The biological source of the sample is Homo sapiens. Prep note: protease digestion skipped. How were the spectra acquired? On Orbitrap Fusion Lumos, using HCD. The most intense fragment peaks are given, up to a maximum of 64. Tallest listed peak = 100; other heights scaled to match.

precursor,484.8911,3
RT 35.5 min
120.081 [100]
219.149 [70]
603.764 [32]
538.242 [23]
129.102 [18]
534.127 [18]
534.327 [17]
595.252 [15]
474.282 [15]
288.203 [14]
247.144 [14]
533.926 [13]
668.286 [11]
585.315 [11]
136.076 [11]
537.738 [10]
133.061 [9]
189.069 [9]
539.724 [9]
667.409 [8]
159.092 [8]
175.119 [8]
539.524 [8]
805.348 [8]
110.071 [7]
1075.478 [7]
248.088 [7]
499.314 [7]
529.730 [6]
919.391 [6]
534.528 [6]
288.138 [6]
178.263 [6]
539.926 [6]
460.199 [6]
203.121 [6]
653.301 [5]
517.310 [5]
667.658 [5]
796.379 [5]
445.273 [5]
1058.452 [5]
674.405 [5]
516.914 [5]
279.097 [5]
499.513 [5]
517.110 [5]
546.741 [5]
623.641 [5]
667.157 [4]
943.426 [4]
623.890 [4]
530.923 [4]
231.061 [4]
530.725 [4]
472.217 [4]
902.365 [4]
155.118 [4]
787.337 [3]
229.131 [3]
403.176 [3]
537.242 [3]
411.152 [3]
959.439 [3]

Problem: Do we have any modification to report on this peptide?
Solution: Nope.

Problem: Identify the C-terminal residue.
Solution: Asparagine (N).

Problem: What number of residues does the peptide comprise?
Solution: Residues: 12.

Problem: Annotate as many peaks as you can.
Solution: 110.071 is Imm-H, 120.081 is Imm-F, 133.061 is y1, 136.076 is Imm-Y, 189.069 is internal MG, 219.149 is a2, 229.131 is b2-H2O, 231.061 is y2-NH3, 247.144 is b2, 248.088 is y2, 279.097 is internal YD, 288.138 is internal VMG, 403.176 is y6++, 411.152 is y3, 460.199 is y7++, 529.730 is y9-NH3++, 538.242 is y9++, 595.252 is y10-NH3++, 603.764 is y10++, 653.301 is y11++, 668.286 is y5, 787.337 is y6-H2O, 805.348 is y6, 902.365 is y7-NH3, 919.391 is y7, 1058.452 is y9-NH3, 1075.478 is y9

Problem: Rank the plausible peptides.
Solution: FVMGVNHEKYDN
Conf.: 0.99

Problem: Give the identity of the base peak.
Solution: You are looking at Imm-F at m/z 120.081, which corresponds to the immonium ion of phenylalanine.